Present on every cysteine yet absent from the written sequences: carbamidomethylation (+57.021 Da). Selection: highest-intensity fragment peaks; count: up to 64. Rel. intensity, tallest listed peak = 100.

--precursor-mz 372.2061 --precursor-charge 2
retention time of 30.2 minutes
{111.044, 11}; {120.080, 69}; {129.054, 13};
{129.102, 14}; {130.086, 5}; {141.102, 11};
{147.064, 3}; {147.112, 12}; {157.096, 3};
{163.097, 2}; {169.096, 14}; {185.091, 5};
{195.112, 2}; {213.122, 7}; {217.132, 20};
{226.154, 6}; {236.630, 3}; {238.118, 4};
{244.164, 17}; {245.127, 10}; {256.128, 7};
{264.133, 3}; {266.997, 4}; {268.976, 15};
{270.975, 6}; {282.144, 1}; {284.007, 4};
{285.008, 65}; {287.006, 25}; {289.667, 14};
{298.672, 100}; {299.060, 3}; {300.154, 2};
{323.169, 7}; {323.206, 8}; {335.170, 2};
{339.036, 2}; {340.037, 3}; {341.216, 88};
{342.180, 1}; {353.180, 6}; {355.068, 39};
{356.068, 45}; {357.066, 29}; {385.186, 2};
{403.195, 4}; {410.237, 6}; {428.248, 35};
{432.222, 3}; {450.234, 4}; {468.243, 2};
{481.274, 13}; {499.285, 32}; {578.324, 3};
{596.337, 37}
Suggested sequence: FPASPPK
Assignment confidence: confident, 99%
Modifications: none | Chemical formula: C36H54N8O9 | Calculated monoisotopic mass: 742.4014 Da | Precursor mass error: -5.0 ppm | Matched intensity: 65% | Cleavages seen: 6 of 6 | Taxon: Homo sapiens | Measured neutral mass: 742.398 Da | Order not shown by the fragments: none
Annotated peaks: 120.08 is F immonium, 129.10 is y1-H2O, 130.09 is y1-NH3, 141.10 is internal-PA-CO, 147.11 is y1, 157.10 is internal-SP-CO, 169.10 is internal-PA, 185.09 is internal-SP, 195.11 is internal-PP, 217.13 is a2, 226.15 is y2-H2O, 238.12 is internal-PAS-H2O, 244.16 is y2, 245.13 is b2, 256.13 is internal-PAS, 264.13 is internal-SPP-H2O, 282.14 is internal-SPP, 289.67 is y6-H2O^2, 298.67 is y6^2, 323.21 is y3-H2O, 341.22 is y3, 353.18 is internal-PASP, 385.19 is b4-H2O, 403.20 is b4, 410.24 is y4-H2O, 428.25 is y4, 450.23 is internal-PASPP, 481.27 is y5-H2O, 499.29 is y5, 578.32 is y6-H2O, 596.34 is y6

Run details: The specimen is from Homo sapiens. Precursors were fragmented using HCD.